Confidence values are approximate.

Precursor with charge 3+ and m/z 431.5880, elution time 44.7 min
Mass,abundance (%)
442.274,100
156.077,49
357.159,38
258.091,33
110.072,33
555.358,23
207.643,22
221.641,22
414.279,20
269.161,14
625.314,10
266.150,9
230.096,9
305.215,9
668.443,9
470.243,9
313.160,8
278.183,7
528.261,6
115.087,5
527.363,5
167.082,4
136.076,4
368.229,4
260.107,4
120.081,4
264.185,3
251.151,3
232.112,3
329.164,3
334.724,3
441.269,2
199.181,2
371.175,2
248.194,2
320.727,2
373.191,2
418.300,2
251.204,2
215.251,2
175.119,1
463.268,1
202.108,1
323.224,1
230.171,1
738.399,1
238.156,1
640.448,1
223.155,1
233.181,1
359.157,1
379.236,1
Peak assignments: imm. H at 110.07; y1 at 156.08; b1++ at 221.64; PC(+57.02)-CO internal at 230.10; C(+57.02)V-CO internal at 232.11; y2-H2O at 251.15; PC(+57.02) internal at 258.09; C(+57.02)V internal at 260.11; y2 at 269.16; b2++ at 278.18; intact tag at 305.22; y5++ at 313.16; b3++ at 334.72; PC(+57.02)V internal at 357.16; y3 at 368.23; LPC(+57.02) internal at 371.18; C(+57.02)VI internal at 373.19; a1 at 414.28; b1 at 442.27; b5++ at 463.27; LPC(+57.02)V internal at 470.24; a2 at 527.36; y4 at 528.26; b2 at 555.36; y5 at 625.31; a3 at 640.45; b3 at 668.44; y6 at 738.40
Top candidate: (+304.21)-HLLPC(+57.02)VIH [99%]
Calculated monoisotopic mass: 1291.7396 Da | Precursor mass error: +2.0 ppm | Cleavages seen: 7 of 7 | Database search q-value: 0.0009 | Protein match: Rab3 GTPase-activating protein catalytic subunit (RAB3GAP1, Q15042) | Neutral mass: 1291.742 Da | Cleavage: one end was not made by the enzyme

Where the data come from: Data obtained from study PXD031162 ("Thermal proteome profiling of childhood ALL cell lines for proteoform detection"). In terms of species, the sample is from Homo sapiens. enzyme=trypsin. The fragmentation method was HCD, and the measurements were made on Q Exactive HF.